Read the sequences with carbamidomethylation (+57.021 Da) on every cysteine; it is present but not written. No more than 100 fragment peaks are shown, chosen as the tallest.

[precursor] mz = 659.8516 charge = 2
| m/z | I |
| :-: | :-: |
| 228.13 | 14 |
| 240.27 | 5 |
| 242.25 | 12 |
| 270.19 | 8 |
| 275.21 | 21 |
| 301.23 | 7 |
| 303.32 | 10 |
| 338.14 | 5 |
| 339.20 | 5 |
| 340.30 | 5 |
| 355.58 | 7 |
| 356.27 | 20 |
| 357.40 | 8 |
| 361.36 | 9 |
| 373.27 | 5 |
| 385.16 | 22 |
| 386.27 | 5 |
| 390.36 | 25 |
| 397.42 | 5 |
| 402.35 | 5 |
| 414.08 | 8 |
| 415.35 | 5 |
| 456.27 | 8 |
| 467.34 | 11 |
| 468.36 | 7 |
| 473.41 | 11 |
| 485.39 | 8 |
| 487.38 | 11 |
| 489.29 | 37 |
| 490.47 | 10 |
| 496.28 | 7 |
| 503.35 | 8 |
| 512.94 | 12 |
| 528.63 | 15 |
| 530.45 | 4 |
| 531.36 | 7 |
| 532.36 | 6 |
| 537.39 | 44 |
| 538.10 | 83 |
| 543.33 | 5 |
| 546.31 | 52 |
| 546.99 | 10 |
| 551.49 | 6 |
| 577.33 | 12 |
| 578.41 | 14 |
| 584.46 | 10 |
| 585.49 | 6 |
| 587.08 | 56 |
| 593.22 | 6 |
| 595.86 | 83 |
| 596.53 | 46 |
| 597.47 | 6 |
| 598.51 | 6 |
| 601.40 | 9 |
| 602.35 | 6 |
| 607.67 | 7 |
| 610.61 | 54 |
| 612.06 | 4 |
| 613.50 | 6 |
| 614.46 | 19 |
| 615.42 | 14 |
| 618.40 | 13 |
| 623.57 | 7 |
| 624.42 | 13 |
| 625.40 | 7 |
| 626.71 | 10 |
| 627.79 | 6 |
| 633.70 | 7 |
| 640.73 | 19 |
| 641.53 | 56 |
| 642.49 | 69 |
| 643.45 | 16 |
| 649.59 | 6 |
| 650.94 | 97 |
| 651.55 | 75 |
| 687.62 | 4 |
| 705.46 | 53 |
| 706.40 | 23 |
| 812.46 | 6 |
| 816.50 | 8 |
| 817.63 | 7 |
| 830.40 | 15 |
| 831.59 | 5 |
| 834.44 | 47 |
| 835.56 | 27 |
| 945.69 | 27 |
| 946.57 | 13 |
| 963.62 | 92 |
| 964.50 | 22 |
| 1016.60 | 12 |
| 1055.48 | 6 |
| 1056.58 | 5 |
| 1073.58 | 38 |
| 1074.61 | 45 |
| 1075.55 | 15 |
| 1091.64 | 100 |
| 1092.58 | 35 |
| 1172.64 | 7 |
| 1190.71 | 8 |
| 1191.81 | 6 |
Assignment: VKQEESESVRK, very strong, 99%
Mods: none | Error: -0.1 ppm | Share of listed intensity explained: 44% | Bond coverage: 10 of 10 | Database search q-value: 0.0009 | Protein match: Platelet-activating factor acetylhydrolase (Pla2g7, Q60963) | Residues: 208-218 | Species: Mus musculus | Precursor neutral mass: 1317.689 Da | Order not fixed by the main ion series: none
Annotated peaks: 303.32 is y2 +RK | 402.35 is y3 +V | 489.29 is y4 +S | 618.40 is y5 +E | 705.46 is y6 +S | 834.44 is y7 +E | 963.62 is y8 +E | 1091.64 is y9 +Q | 546.31 is y9++ | 610.61 is y10++ +K | 228.13 is b2 +VK | 356.27 is b3 +Q | 485.39 is b4 +E | 614.46 is b5 +E | 830.40 is b7 +SE | 1016.60 is b9 +SV | 1172.64 is b10 +R | 587.08 is b10++ | 816.50 is y7-H2O | 338.14 is b3-H2O | 467.34 is b4-H2O | 812.46 is b7-H2O | 601.40 is y5-NH3 or y10-H2O++ | 650.94 is precursor-H2O++ | 490.47 is y4 13C | 706.40 is y6 13C | 831.59 is b7 13C | 835.56 is y7 13C | 964.50 is y8 13C | 1092.58 is y9 13C

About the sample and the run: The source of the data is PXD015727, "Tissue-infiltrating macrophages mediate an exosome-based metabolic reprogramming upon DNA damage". Organism of origin: Mus musculus. Protease for the digest: trypsin. The instrument in this experiment was LTQ Orbitrap. Fragment masses are of low resolution, good to about 0.5 m/z.